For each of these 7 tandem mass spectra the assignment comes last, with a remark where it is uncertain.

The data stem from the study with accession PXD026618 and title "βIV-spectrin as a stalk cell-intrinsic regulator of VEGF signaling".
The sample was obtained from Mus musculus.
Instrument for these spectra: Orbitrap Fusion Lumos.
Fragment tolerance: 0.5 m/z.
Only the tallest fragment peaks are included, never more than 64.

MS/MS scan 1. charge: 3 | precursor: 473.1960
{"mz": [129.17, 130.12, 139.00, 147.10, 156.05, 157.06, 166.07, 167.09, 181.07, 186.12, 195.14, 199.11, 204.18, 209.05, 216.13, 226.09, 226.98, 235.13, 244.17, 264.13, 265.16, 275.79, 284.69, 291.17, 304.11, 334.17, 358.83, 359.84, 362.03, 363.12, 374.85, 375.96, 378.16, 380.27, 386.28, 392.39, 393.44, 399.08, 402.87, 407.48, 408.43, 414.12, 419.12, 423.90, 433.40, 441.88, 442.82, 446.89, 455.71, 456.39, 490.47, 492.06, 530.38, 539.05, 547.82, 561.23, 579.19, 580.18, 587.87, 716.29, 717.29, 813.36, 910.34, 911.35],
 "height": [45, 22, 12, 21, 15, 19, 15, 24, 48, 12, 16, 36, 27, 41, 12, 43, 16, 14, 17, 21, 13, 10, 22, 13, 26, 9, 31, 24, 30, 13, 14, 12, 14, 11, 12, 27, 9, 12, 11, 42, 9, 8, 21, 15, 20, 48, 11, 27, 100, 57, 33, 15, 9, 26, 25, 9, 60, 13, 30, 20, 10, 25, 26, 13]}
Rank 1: ENPPS(+79.97)PHSNSSGK
ID confidence: almost certain, 99%
Peak assignments:
* 579.19 = y(6)
* 441.88 = y(9)-H3PO4^2+
* 129.17 = y(1)-H2O
* 226.09 = b(2)-H2O
* 407.48 = y(8)^2+
* 490.47 = y(9)^2+ or y(10)-H3PO4^2+
* 358.83 = y(7)^2+
* 587.87 = y(11)^2+
* 204.18 = y(2)
* 539.05 = y(10)^2+ or y(11)-H3PO4^2+
* 813.36 = y(8)
* 147.10 = y(1)
* 716.29 = y(7)
* 244.17 = b(2)
* 492.06 = y(5)
* 378.16 = y(4)
* 291.17 = y(3)
* 580.18 = y(6) iso1
* 216.13 = a(2)
* 186.12 = y(2)-H2O
* 717.29 = y(7) iso1

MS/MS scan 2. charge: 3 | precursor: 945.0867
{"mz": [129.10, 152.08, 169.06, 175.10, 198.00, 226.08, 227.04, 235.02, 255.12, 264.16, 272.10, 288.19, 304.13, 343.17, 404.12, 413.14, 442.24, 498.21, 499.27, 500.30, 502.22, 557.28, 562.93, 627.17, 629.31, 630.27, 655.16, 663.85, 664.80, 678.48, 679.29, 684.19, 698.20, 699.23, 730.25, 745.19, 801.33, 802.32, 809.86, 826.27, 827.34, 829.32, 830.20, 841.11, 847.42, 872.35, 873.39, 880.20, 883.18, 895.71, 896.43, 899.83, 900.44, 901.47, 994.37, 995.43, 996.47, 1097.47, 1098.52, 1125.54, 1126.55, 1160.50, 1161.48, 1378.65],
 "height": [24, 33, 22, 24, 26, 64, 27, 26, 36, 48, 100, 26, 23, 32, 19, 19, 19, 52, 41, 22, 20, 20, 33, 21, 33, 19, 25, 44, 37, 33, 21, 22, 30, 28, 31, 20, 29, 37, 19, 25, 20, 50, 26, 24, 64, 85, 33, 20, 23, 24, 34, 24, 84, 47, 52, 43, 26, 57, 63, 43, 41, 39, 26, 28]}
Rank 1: unknown

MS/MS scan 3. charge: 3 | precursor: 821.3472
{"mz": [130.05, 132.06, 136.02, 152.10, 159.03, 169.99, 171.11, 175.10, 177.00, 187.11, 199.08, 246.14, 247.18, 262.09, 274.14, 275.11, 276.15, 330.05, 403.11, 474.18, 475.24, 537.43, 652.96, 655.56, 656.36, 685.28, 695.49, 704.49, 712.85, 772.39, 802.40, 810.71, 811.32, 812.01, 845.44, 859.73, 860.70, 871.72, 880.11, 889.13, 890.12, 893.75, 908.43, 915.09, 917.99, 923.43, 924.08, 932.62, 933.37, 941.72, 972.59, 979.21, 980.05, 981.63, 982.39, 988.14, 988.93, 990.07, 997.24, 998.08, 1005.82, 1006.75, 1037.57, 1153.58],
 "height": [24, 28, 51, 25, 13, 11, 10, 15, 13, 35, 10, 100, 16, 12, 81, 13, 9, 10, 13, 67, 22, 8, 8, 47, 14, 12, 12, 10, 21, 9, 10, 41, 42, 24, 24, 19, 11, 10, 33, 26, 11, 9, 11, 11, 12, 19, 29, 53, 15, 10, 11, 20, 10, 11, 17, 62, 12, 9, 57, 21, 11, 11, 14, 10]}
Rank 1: SWESSS(+79.97)PVDRPELEAAS(+79.97)PTTR
ID confidence: about even, 50%
Competing matches: SWES(+79.97)SSPVDRPELEAAS(+79.97)PTTR - less likely, 30%; SWESS(+79.97)SPVDRPELEAAS(+79.97)PTTR - less likely, 15%
Peak assignments (top candidate):
* 246.14 = a(2)
* 274.14 = b(2)
* 474.18 = y(4)
* 811.32 = y(14)^2+
* 475.24 = y(4) iso1
* 712.85 = y(13)-H3PO4^2+
* 175.10 = y(1)
* 403.11 = b(3)
* 159.03 = imm. W
* 685.28 = y(7)-H3PO4
* 981.63 = y(18)-H3PO4^2+
* 704.49 = y(12)^2+
* 1153.58 = y(11)-H3PO4

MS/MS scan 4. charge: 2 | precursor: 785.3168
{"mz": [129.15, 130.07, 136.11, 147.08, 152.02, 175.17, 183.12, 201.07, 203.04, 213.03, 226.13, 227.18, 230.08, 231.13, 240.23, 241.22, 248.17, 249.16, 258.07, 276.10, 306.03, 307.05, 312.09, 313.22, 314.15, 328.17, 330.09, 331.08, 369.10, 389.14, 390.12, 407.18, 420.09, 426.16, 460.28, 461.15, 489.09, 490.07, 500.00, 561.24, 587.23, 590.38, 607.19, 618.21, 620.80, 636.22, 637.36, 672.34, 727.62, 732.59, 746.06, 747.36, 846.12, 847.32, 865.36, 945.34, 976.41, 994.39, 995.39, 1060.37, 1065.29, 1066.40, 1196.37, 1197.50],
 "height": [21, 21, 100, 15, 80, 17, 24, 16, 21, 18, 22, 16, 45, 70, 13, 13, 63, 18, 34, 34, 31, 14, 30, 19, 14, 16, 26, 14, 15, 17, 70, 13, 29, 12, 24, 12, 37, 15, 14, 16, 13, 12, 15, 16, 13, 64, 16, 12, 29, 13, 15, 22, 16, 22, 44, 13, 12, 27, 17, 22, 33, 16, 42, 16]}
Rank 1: QFMAETQFS(+79.97)SGEK
ID confidence: more likely than not, 75%
Competing matches: QFMAETQFSS(+79.97)GEK - less likely, 25%
Peak assignments (top candidate):
* 390.12 = b(3)-NH3
* 636.22 = y(6)-H3PO4
* 248.17 = a(2)
* 865.36 = y(8)-H3PO4
* 1196.37 = b(11)-H3PO4 or y(11)-H3PO4
* 489.09 = y(5)-H3PO4
* 258.07 = b(2)-H2O
* 276.10 = y(2) or b(2)
* 1065.29 = y(10)-H3PO4
* 420.09 = y(4)
* 994.39 = y(9)-H3PO4
* 460.28 = b(4)-H2O
* 130.07 = y(1)-NH3
* 129.15 = y(1)-H2O
* 995.39 = y(9)-H3PO4 iso1
* 389.14 = b(3)-H2O
* 1066.40 = y(10)-H3PO4 iso1
* 637.36 = y(6)-H3PO4 iso1
* 490.07 = y(5)-H3PO4 iso1
* 607.19 = b(5)
* 147.08 = y(1)
* 407.18 = b(3)
* 587.23 = y(5)
* 945.34 = y(8)-H2O
* 590.38 = b(5)-NH3

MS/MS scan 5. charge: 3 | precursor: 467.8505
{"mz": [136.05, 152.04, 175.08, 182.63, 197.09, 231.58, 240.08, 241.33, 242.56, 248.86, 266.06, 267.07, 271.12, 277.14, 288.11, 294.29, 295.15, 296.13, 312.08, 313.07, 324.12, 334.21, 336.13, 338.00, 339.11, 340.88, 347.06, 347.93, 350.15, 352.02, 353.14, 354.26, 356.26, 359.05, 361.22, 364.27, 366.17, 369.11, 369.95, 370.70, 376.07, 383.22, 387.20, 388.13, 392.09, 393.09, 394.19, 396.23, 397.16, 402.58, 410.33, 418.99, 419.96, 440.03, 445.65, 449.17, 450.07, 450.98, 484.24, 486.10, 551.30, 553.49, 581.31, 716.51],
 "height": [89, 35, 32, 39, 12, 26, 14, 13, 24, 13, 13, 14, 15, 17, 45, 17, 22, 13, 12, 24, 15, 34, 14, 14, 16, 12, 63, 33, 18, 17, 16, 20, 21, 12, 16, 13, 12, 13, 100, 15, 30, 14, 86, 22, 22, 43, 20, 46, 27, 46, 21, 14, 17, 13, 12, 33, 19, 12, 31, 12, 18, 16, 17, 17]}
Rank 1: S(+79.97)RS(+79.97)PYS(+79.97)PVLR
ID confidence: highly likely, 95%
Peak assignments:
* 136.05 = imm. Y
* 387.20 = y(3)
* 288.11 = y(2)
* 393.09 = b(3)-H3PO4
* 175.08 = y(1)
* 484.24 = y(4)
* 376.07 = b(5)^2+
* 388.13 = y(3) iso1
* 324.12 = b(2)
* 197.09 = b(3)-H3PO4^2+

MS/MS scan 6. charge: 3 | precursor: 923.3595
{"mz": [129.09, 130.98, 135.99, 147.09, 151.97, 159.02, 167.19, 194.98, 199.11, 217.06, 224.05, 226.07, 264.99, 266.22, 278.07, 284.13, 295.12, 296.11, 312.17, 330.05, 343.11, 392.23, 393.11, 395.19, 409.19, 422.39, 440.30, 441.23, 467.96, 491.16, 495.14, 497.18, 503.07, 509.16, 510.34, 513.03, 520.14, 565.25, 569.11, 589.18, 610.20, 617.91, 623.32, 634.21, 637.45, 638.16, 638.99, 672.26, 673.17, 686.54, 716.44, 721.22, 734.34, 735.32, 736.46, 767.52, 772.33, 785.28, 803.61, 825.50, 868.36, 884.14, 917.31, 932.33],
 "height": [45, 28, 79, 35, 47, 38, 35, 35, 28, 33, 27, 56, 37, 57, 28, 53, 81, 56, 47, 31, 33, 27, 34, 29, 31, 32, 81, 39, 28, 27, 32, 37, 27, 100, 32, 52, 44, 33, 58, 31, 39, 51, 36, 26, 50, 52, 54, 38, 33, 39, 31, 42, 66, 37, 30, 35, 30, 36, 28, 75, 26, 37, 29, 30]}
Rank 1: no peptide assigned

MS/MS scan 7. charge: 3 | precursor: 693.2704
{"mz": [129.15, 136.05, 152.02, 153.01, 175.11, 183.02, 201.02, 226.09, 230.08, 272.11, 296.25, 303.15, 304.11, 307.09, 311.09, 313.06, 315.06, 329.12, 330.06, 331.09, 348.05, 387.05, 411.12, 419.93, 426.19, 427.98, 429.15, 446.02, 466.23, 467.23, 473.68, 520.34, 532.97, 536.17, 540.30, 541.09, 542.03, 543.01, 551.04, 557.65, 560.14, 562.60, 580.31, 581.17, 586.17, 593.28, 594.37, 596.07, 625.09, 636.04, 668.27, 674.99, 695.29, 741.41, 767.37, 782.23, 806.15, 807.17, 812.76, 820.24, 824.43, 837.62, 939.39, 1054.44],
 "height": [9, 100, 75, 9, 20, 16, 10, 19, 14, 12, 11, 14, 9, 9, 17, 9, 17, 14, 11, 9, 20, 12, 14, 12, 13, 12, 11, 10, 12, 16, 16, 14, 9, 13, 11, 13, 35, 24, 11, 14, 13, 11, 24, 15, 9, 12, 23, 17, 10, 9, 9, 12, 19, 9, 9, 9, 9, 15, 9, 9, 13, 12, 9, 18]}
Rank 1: LSQVNES(+79.97)DADDEDNYGAR
ID confidence: highly likely, 95%
Peak assignments:
* 136.05 = imm. Y
* 152.02 = y(3)^2+
* 580.31 = y(5)
* 175.11 = y(1)
* 695.29 = y(6)
* 1054.44 = y(9)
* 303.15 = y(3)
* 329.12 = b(3)
* 824.43 = y(7)
* 466.23 = y(4)
* 201.02 = b(2)
* 939.39 = y(8)